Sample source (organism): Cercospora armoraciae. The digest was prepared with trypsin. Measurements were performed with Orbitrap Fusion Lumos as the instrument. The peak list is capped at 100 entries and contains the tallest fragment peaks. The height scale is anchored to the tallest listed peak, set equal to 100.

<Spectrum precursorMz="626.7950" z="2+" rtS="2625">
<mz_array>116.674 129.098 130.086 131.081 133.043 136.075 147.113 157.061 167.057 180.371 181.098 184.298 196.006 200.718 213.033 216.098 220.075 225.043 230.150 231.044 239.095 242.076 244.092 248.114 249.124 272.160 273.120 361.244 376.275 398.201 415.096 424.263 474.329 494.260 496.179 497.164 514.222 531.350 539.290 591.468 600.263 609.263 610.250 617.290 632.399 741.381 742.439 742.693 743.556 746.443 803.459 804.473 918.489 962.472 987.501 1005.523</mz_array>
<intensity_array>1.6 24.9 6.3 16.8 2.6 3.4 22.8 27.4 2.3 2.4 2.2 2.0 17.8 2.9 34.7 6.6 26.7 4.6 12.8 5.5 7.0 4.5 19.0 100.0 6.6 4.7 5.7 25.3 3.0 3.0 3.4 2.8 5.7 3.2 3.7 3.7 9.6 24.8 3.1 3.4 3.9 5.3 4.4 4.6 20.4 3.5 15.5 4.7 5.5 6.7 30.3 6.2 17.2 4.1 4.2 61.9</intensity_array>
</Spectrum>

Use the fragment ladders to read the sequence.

The neutral mass calculated from the precursor m/z 626.7950 and charge 2+ is 1251.575 Da.

y series, reading in from the C-terminus, initial value water plus a proton (19.018):
y1 147.113: +128.095 = K
y3 361.244: +214.131 = a gap, perhaps L/I + T
y4 474.329: +113.085 = L/I
y5 531.350: +57.021 = G
y6 632.399: +101.049 = T
y7 746.443: +114.044 = N
y8 803.459: +57.016 = G
y9 918.489: +115.030 = D
y10 1005.523: +87.034 = S
Spacing between the final y ion and MH+: 247.06 = a gap, perhaps C(+57.02) + S

Putting the steps together: (247.06 Da)SDGNTGL(214.131 Da)K. This is not a full sequence. Read L as L or I.

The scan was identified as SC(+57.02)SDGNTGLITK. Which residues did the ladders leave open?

SC(+57.02) weighs 247.063, for the gap of 247.06.
IT weighs 214.132, for the gap of 214.131.
Total: 1251.577 Da calculated, 1251.575 Da from the precursor.

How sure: 99%
Labelled peaks:
147.113 → y1
361.244 → y3
474.329 → y4
531.350 → y5
632.399 → y6
746.443 → y7
803.459 → y8
918.489 → y9
1005.523 → y10
130.086 → y1-NH3
230.150 → y2-H2O
987.501 → y10-H2O
494.260 → y10-H2O^2
220.075 → a2
216.098 → int. NT
272.160 → int. TGL
273.120 → int. GNT
133.043 → immonium C(cam)